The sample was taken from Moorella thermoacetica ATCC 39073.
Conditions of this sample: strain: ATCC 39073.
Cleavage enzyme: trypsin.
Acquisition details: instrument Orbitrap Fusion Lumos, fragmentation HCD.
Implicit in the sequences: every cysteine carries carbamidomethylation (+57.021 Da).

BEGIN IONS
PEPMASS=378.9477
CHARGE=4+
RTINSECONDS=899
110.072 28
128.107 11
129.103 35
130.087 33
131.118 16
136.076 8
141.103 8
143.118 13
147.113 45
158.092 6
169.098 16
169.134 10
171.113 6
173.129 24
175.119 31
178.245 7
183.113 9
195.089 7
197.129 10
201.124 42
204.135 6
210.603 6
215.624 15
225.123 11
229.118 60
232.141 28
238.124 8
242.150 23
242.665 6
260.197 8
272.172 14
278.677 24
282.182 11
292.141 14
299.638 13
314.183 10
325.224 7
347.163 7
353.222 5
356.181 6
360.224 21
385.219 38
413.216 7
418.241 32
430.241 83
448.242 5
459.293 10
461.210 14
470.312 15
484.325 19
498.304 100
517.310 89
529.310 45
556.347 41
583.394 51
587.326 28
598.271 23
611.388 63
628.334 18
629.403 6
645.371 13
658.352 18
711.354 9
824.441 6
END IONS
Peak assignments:
- 175.119: y1 +R
- 232.141: y2 +G
- 461.210: y4 +ND
- 598.271: y5 +H
- 299.638: y5(2+)
- 711.354: y6 +I
- 356.181: y6(2+)
- 824.441: y7 +L
- 448.242: y8(2+) +A
- 292.141: b3 +PGH
- 210.603: b4(2+) +Q
- 158.092: y1-17
- 110.072: imm. H
Proposed sequence: PGHQTPALIHNDGR
How sure: very likely, 90%
Mods: none
Molecular formula: C64H101N23O20
Monoisotopic mass: 1511.7593 Da
Precursor error: +1.6 ppm
Bond coverage: 9 of 13
Observed mass: 1511.762 Da
Termini: one end was not made by the enzyme
Order taken from the database: P1-H3, T5-P6, N11-D12